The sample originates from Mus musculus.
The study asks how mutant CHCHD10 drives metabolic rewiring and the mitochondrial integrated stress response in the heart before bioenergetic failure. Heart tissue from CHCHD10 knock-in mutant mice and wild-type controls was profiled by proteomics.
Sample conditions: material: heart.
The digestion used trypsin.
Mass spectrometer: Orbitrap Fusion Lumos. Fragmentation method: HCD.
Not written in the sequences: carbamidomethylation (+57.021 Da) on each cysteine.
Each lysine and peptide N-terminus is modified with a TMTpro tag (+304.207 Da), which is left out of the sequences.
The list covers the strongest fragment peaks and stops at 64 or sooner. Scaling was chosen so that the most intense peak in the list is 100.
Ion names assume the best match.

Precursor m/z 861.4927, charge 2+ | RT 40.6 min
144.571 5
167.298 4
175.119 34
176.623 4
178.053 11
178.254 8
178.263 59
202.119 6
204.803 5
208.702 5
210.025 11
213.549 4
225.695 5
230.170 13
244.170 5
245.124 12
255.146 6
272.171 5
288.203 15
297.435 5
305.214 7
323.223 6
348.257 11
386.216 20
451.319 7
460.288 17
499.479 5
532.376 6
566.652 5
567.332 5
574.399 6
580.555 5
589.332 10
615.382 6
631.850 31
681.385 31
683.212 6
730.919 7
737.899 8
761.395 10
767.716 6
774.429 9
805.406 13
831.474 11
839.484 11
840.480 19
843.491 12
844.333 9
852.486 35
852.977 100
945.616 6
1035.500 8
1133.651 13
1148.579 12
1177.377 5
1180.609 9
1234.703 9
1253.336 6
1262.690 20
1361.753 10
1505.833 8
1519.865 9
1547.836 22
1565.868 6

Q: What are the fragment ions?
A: [(175.119, "y1+"), (460.288, "y4+"), (589.332, "y5+"), (805.406, "y7+"), (1035.500, "y9+"), (1148.579, "y10+"), (574.399, "b2+"), (1133.651, "b7+"), (567.332, "b7++"), (1262.690, "b8+"), (631.850, "b8++"), (1361.753, "b9+"), (681.385, "b9++"), (730.919, "b10++"), (774.429, "b11++"), (245.124, "y2-NH3+"), (1234.703, "a8+"), (852.486, "p-H2O++"), (852.977, "p-NH3++"), (305.214, "whole tag")]

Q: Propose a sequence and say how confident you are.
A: LRITESEEVVSR, probability 0.99

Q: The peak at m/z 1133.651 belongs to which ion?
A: Ion b7+ is the peak at m/z 1133.651: the first 7 residues (LRITESE), charge 1+.